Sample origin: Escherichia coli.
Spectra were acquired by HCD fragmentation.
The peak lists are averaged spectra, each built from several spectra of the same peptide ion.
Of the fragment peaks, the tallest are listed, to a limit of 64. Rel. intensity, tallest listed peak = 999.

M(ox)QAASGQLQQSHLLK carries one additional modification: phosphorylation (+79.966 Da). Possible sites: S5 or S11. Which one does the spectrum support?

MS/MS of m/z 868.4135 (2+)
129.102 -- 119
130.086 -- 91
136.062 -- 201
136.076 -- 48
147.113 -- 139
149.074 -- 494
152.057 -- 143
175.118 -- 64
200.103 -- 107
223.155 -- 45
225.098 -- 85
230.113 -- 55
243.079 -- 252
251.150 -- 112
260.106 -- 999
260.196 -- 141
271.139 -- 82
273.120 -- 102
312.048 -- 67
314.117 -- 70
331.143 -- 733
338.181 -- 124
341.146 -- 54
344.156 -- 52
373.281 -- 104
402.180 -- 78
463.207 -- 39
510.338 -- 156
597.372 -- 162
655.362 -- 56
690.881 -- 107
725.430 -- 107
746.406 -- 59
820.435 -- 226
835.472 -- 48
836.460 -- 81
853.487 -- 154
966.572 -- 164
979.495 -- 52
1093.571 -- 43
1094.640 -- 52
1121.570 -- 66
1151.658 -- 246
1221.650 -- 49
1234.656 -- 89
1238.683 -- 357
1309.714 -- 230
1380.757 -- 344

Putting the modification on S5 matches y5 at 597.372, y8 at 966.572 and y10 at 1151.658; putting it on S11 does not. Position of the modification: S5. Written out: M(ox)QAAS(ph)GQLQQSHLLK.

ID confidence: 99%
Peak identities:
129.10 y1-H2O
130.09 y1-NH3
147.11 y1
260.20 y2
271.14 int(QAA)
338.18 int(SHL)
344.16 int(QQS)
373.28 y3
510.34 y4
597.37 y5
725.43 y6
835.47 y7-H2O
836.46 y7-NH3
853.49 y7
966.57 y8
1094.64 y9
1151.66 y10